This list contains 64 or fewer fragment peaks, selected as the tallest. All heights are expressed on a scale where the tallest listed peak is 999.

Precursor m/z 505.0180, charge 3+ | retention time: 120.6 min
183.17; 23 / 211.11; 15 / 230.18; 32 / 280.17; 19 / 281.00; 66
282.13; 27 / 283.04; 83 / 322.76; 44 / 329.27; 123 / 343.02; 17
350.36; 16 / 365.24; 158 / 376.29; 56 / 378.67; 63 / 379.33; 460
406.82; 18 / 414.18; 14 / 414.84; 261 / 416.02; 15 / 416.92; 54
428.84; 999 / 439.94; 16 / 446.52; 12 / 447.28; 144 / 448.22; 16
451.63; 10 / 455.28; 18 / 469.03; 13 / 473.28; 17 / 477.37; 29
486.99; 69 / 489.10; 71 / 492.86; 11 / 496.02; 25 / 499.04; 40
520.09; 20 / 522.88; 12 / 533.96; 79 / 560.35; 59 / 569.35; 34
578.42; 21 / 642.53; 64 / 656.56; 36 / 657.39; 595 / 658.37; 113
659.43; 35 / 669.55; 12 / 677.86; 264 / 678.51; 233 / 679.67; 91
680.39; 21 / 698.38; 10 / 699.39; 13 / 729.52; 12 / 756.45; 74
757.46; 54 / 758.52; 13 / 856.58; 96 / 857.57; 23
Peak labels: b2(2+) = 322.76 | y4(2+) = 329.27 | y1 = 376.29 | y5(2+) = 378.67 | b4(2+) = 428.84 | y2 = 447.28 | y2 isotope = 448.22 | b5(2+) = 477.37 | b6(2+) = 533.96 | y3 = 560.35 | b7(2+) = 569.35 | y4 = 657.39 | y4 isotope = 658.37 | y5 = 756.45 | b4 = 856.58 | b4 isotope = 857.57
Putative peptide: [TMT6plex]-K[TMT6plex]GIVPLAK[TMT6plex] [99%]
Modified residues: a TMT 6/10/11-plex tag on the N-terminus, a TMT 6/10/11-plex tag on K1 and a TMT 6/10/11-plex tag on K8 | Formula: C63[13C]12H132N13[15N]3O15 | Calculated mass: 1512.0372 Da | Precursor error: -3.3 ppm | Backbone bonds with an ion: 6 of 7 | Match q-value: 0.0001 | Protein: Protein disulfide-isomerase A3 (Pdia3, P11598) | Organism: Rattus norvegicus | Peptide ends: one end was not made by the enzyme

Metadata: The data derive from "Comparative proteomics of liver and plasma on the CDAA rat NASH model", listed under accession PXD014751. Origin (species): Rattus norvegicus. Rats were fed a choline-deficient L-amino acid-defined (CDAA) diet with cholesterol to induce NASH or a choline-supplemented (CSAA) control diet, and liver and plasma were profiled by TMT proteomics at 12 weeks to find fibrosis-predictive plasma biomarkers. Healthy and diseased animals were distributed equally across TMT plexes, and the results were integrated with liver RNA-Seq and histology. Experimental condition: strain: Han Wistar (RjHan:WI); time: 12 weeks on diet; diet: CDAA and CSAA animals mixed in one TMT plex. Peptides were produced with trypsin as the protease. The mass spectrometer used was Orbitrap Fusion Lumos, with CID as the fragmentation method. Fragment masses are of low resolution, good to about 0.5 m/z.